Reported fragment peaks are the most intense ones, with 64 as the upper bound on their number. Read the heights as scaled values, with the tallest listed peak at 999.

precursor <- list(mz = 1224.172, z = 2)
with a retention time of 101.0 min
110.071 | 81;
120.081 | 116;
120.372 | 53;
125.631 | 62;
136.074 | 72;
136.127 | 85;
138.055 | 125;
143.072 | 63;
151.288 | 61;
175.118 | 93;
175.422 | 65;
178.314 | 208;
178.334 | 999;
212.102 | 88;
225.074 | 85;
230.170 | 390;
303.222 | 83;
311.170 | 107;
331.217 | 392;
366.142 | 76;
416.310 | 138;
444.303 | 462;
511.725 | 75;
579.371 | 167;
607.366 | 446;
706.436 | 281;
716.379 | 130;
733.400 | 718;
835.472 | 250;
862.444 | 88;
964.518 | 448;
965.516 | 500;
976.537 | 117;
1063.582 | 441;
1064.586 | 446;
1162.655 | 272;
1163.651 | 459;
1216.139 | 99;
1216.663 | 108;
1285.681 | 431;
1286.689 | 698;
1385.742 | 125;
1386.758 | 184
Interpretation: (tmt)-TLYVEEVVPNVIEPSFGLGR, 99%
Mods: a TMT 6/10/11-plex tag on the N-terminus
Elemental formula: C110[13C]4H180N25[15N]O33
Calculated mass: 2446.3311 Da
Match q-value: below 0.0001
Source protein: Glycine--tRNA ligase (GARS1, P41250)
Taxon: Homo sapiens
Annotation: y1 175.12 | y7 733.40 | y8 862.44 | y12 1285.68 | b1 331.22 | b2 444.30 | b3 607.37 | b4 706.44 | b5 835.47 | b6 964.52 | b7 1063.58 | b8 1162.66 | y7-NH3 716.38 | a1 303.22 | a2 416.31 | a3 579.37 | internal-PN 212.10 | internal-VPN 311.17 | imm F 120.08 | imm Y 136.07 | tag ion 230.17 | b6 M+1 965.52 | b7 M+1 1064.59

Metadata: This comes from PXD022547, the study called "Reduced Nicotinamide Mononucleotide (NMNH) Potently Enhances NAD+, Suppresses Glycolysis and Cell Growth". The biological source of the sample is Homo sapiens. Conditions of this sample: material: cultured cells. Digestion protease: trypsin. Fragment spectra were generated by HCD and measured on Orbitrap Fusion Lumos.